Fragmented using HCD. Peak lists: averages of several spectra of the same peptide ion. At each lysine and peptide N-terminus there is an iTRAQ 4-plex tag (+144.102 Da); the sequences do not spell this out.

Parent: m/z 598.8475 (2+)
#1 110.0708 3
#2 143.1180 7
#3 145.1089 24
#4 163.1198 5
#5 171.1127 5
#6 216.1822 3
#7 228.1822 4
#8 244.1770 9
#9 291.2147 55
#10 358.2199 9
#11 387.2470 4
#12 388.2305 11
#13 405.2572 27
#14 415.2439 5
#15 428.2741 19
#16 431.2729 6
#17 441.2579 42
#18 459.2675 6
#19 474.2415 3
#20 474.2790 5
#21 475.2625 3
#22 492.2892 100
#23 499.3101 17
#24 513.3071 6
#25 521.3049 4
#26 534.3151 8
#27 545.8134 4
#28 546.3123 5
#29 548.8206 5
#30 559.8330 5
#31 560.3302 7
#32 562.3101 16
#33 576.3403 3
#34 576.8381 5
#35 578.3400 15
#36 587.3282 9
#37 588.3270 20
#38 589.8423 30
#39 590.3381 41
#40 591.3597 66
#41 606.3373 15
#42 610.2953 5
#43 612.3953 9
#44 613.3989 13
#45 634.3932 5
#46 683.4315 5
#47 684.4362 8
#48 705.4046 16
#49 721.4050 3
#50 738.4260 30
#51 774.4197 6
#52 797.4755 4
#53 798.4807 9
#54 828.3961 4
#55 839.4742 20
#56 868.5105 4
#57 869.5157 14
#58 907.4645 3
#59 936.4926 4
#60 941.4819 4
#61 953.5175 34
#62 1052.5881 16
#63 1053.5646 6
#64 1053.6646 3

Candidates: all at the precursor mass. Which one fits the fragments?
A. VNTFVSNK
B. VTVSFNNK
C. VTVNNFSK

Option A. The counts of b and y ions that match are 12 for A, 4 for B and 3 for C.

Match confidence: 0.99
Ion assignments: whole tag 145.1089 | a1 216.1822 | b1 244.1770 | y1 291.2147 | b2 358.2199 | y2-H2O 387.2470 | y2-NH3 388.2305 | y2 405.2572 | a3 431.2729 | b3-H2O 441.2579 | b3 459.2675 | y3-H2O 474.2790 | y3-NH3 475.2625 | y3 492.2892 | a4 578.3400 | b4-H2O 588.3270 | p-H2O^2 589.8423 | p-NH3^2 590.3381 | y4 591.3597 | b4 606.3373 | b5 705.4046 | y5-NH3 721.4050 | y5 738.4260 | b6-H2O 774.4197 | y6 839.4742 | y7-NH3 936.4926 | y7 953.5175